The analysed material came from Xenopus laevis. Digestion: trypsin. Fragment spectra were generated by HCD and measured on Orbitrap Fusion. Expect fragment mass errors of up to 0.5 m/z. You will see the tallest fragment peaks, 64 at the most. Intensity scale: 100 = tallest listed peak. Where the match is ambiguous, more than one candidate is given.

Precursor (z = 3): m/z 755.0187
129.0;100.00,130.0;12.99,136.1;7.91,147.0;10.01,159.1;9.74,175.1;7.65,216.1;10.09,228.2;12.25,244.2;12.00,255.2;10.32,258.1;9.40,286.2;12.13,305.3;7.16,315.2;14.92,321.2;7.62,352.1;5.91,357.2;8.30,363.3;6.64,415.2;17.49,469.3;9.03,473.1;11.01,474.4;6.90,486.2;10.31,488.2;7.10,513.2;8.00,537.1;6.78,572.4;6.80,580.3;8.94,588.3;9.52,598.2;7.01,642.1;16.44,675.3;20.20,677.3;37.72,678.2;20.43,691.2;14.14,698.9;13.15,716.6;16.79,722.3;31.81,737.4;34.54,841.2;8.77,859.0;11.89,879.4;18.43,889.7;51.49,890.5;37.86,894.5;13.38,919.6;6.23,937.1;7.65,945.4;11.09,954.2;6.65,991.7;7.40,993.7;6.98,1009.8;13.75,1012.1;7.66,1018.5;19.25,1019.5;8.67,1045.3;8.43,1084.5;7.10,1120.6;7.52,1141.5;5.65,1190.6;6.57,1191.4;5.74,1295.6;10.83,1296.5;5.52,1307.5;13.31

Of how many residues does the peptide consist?
It has 21 residues.

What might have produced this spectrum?
VKEEPMEDDAGAWKPGMSSAK
Confidence: 0.99

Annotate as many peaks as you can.
129.0 [y1-18] | 147.0 [y1] | 159.1 [Imm-W] | 228.2 [b2] | 305.3 [y3] | 357.2 [b3] | 469.3 [b4-17] | 474.4 [y14^3] | 486.2 [b4] | 580.3 [y6] | 677.3 [y7] | 678.2 [y7 M+1] | 722.3 [y20^3] | 841.2 [y16^2] | 889.7 [y17^2] | 954.2 [y18^2] | 991.7 [y9] | 1018.5 [y19^2] | 1190.6 [y12]

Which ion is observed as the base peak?
Assignment for m/z 129.0: y1-18, i.e. the last residue (K), charge 1+ after loss of water.

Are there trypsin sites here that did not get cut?
1 found, after K2.

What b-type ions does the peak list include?
b2, b3 and b4.